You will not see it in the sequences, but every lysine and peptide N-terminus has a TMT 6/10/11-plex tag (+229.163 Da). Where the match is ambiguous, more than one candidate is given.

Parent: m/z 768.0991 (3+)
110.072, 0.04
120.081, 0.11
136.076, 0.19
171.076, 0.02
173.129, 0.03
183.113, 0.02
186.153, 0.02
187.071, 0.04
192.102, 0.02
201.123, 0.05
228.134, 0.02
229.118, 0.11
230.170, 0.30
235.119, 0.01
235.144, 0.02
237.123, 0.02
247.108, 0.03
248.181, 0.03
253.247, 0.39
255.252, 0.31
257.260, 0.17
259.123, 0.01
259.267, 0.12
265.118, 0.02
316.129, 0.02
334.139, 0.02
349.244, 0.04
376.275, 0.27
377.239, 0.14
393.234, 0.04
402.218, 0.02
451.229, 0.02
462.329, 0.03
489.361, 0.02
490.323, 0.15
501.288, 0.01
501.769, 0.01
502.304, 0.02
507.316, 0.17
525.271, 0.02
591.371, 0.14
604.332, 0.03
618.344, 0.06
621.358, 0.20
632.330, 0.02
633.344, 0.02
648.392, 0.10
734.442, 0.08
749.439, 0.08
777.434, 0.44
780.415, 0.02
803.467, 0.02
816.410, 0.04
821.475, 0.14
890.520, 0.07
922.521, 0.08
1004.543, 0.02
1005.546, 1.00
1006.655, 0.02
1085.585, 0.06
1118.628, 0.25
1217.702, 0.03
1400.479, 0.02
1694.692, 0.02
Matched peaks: 120.081 is immonium F | 136.076 is immonium Y | 173.129 is SL-28 internal | 183.113 is SL-18 internal | 187.071 is GE internal | 201.123 is SL internal | 228.134 is LN internal | 229.118 is LD internal | 230.170 is intact tag | 237.123 is YT-28 internal | 247.108 is YT-18 internal | 265.118 is YT internal | 349.244 is a1 | 376.275 is y1 | 377.239 is b1 | 462.329 is a2 | 490.323 is b2 | 507.316 is y2 | 591.371 is b3 | 604.332 is y3-17 | 621.358 is y3 | 648.392 is b4 | 734.442 is y4 | 749.439 is a5 | 777.434 is b5 | 803.467 is y5-18 | 821.475 is y5 | 890.520 is b6 | 922.521 is y6 | 1005.546 is b7 | 1085.585 is y7 | 1118.628 is b8 | 1217.702 is b9
Possible identities:
#1 FITGELDLVYTSLNMK (0.99)
Modifications: only the fixed ones | Error: +2.5 ppm | Matched intensity: 74% | Species: Pisum sativum

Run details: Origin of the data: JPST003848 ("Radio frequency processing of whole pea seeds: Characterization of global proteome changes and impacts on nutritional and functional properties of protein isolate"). Sample origin: Lathyrus oleraceus subsp. oleraceus. Conditions of this sample: material: seed protein isolate. The proteins underwent trypsin digestion. Data acquired on Q Exactive.